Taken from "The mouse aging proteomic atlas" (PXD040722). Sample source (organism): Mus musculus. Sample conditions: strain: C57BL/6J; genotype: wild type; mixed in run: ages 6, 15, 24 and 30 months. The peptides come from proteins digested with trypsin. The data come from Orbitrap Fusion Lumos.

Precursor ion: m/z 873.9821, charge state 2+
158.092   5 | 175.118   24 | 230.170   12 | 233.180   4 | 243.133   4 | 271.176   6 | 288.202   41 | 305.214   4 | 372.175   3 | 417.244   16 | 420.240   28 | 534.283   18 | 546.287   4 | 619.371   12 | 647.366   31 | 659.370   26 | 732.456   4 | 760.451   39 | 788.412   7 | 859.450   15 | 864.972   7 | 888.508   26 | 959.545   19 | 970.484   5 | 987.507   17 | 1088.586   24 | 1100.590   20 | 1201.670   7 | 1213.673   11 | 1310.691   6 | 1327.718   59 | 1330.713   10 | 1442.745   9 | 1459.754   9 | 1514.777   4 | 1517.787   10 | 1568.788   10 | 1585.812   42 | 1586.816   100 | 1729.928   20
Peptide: [TMTpro]-N[Deamidated]NLLQAELEELR (confident)
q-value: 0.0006
Observed mass: 1745.950 Da
Residues whose order the peaks leave open: none
Fragment ions:
| m/z | ion |
|---|---|
| 175.118 | y1 |
| 288.202 | y2 |
| 417.244 | y3 |
| 546.287 | y4 |
| 659.370 | y5 |
| 788.412 | y6 |
| 859.450 | y7 |
| 987.507 | y8 |
| 1100.590 | y9 |
| 1213.673 | y10 |
| 1327.718 | y11 |
| 420.240 | b1 |
| 534.283 | b2 |
| 647.366 | b3 |
| 760.451 | b4 |
| 888.508 | b5 |
| 959.545 | b6 |
| 1088.586 | b7 |
| 1201.670 | b8 |
| 1330.713 | b9 |
| 1459.754 | b10 |
| 158.092 | y1-NH3 |
| 271.176 | y2-NH3 |
| 970.484 | y8-NH3 |
| 1310.691 | y11-NH3 |
| 619.371 | a3 |
| 732.456 | a4 |
| 864.972 | prec-H2O^2+ |
| 243.133 | int. EL |
| 372.175 | int. ELE |
| 305.214 | tag ion |